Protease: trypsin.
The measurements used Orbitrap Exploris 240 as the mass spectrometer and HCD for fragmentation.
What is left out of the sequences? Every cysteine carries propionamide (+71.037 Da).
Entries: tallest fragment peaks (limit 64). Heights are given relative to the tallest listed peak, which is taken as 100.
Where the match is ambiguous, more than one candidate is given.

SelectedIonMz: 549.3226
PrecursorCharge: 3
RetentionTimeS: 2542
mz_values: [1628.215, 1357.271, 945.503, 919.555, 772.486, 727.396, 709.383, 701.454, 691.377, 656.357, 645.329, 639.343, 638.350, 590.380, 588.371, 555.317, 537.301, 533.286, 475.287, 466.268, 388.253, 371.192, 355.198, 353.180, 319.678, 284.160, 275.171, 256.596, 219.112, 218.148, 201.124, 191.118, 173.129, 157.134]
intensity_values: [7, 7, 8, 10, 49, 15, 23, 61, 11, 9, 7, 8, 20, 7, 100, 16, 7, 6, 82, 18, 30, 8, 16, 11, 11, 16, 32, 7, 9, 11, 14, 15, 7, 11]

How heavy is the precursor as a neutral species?
1644.946 Da, from (m/z − 1.00728) × 3.

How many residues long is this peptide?
The peptide is 17 residues long.

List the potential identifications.
SPVSIATAFALLSLGAK, 0.99

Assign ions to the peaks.
  191.118 internal AF-28
  201.124 y2-17
  218.148 y2
  219.112 internal AF
  275.171 y3
  284.160 b3
  353.180 b4-18
  371.192 b4
  388.253 y4
  466.268 b5-18
  475.287 y5
  537.301 b6-18
  555.317 b6
  588.371 y6
  638.350 b7-18
  656.357 b7
  701.454 y7
  709.383 b8-18
  727.396 b8
  772.486 y8
  919.555 y9
  945.503 b10

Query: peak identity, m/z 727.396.
Ion b8 is the peak at m/z 727.396: the first 8 residues (SPVSIATA), charge 1+.